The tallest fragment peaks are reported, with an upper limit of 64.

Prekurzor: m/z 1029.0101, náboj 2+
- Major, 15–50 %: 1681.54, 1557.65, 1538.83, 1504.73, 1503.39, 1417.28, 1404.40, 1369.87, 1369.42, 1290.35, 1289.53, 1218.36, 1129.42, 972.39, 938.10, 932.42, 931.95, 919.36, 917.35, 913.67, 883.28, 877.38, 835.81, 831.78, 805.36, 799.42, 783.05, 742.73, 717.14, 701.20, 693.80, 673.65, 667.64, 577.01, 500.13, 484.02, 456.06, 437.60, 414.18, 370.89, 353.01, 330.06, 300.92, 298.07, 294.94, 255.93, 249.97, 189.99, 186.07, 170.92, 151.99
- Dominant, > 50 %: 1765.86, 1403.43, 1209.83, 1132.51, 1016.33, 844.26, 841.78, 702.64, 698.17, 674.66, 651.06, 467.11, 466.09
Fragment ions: 353.01 -> b4-H2O, 370.89 -> b4, 466.09 -> b5-H2O, 467.11 -> b5-NH3, 484.02 -> b5, 693.80 -> y15-NH3++ or y15-H2O++, 938.10 -> y20++, 1016.33 -> y11, 1218.36 -> y13, 1289.53 -> y14, 1403.43 -> y15, 1404.40 -> y15 isotope
Top hit: (-17.03)-QASTLAVNASDIAEKGGDAAGK
Match confidence: 90%
Mods: cyclisation to pyroglutamate on the N-terminus
Formula: C85H141N25O34
Calculated monoisotopic mass: 2056.0073 Da
Mass error: -0.8 ppm
Matched intensity: 21%
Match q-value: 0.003
Protein's organism: Cupriavidus necator
Precursor neutral mass: 2056.006 Da

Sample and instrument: Sampled organism(s): Cupriavidus necator H16. Cell lysis and trypsin digestion by pressure cycling; nanoLC 240 min on Ultimate 3000 with Orbitrap Fusion Lumos, data-dependent OT-IT acquisition; label-free quantification in Proteome Discoverer. Conditions of this sample: strain: H16 (ATCC 17699); material: cell pellet; medium: defined minimal medium DSM 55 modified. Enzyme used for proteolysis: trypsin. Spectra from Orbitrap Fusion Lumos. Expect fragment mass errors of up to 0.5 m/z.